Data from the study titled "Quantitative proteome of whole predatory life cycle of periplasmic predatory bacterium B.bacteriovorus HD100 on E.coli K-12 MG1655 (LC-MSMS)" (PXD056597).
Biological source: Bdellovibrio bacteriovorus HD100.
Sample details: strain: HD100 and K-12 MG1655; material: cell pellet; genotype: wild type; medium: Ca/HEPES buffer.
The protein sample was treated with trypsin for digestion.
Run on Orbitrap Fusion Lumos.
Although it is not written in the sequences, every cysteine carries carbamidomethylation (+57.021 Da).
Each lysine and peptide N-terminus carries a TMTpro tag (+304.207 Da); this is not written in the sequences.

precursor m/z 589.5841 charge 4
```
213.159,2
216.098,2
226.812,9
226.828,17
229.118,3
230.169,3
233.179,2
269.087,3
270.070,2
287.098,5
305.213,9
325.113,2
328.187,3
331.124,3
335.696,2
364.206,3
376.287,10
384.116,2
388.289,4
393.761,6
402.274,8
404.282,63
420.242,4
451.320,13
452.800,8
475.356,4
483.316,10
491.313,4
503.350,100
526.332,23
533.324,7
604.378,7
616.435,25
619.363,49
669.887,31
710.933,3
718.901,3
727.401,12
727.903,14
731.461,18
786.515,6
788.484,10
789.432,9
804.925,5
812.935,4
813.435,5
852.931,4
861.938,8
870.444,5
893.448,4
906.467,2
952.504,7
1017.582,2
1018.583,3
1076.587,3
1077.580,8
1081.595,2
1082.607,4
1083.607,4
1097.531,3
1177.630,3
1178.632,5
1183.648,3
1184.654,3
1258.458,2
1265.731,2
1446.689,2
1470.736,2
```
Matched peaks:
y1	451.320
y4++	402.274
y5++	452.800
y6++	526.332
y8++	619.363
y9++	669.887
y10++	727.401
y12++	812.935
y13++	870.444
b1	404.282
b2	503.350
b3	616.435
b4	731.461
b5	788.484
y4-NH3	786.515
y4-NH3++	393.761
y13-NH3++	861.938
a1	376.287
a2	475.356
int VI	213.159
int ID	229.118
int DGN	287.098
int VID	328.187
int NDT	331.124
whole tag	305.213
y10++ iso1	727.903
y12++ iso1	813.435
Ranked matches:
1. VVIDGNDTGEFTPVRK (prob. 99%)
Mods: only the fixed ones; Molecular formula: C92[13C]14H173N23[15N]4O32; Calculated monoisotopic mass: 2354.3091 Da; Backbone bonds with an ion: 12 of 15; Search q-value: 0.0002; Species: Bdellovibrio bacteriovorus; Precursor neutral mass: 2354.307 Da; Order not shown by the fragments: G9-E10, P13-R15